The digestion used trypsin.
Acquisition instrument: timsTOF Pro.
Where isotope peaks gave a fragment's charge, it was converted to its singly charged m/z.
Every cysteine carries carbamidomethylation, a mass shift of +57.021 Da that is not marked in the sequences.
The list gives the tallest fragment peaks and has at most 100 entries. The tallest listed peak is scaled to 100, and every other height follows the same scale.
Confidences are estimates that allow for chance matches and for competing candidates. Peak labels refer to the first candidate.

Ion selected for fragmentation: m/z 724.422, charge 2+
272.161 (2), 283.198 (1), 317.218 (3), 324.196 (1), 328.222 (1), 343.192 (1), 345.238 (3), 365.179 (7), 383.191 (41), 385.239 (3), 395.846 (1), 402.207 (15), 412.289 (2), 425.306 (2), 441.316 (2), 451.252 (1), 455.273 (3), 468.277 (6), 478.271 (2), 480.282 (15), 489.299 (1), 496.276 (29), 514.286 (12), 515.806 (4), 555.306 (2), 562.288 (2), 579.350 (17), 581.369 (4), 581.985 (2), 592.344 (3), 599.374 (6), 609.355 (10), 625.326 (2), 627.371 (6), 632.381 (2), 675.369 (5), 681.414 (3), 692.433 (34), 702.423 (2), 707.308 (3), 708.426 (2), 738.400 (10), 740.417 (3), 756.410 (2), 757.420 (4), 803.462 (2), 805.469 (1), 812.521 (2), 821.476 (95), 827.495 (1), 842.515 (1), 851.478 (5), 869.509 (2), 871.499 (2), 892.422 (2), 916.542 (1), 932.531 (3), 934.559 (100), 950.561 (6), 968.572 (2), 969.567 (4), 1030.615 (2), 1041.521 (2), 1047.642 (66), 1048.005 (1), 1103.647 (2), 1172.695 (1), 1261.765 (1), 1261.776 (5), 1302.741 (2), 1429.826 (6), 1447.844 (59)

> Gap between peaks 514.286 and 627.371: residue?
Measured gap 113.085 versus residue mass 113.084: a match to leucine or isoleucine (L/I).

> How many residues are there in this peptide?
12 residues in total.

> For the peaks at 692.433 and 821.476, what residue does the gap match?
The observed gap, 129.043, agrees with the residue mass of glutamate (E), 129.043.

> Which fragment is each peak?
ion	m/z
y3+	317.218
y4+	480.282
y5+	579.350
y6+	692.433
y7+	821.476
y8+	934.559
y9+	1047.642
y10+	1261.776
b4+	514.286
b5+	627.371
b6+	756.410
b8+	968.572
y7-H2O+	803.462
y8-H2O+	916.542
y9-NH3+	1030.615
b3-H2O+	383.191
b4-H2O+	496.276
b5-H2O+	609.355
b6-H2O+	738.400
b8-H2O+	950.561
a5+	599.374
precursor+	1447.844
internal GK[hydroxyisobutyryl]	272.161
internal K[hydroxyisobutyryl]L	328.222

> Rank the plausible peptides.
EGK[hydroxyisobutyryl]LLELVYGIK
ID confidence: good

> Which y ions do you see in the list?
y3, y4, y5, y6, y7, y8, y9 and y10.

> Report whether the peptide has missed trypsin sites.
No, none.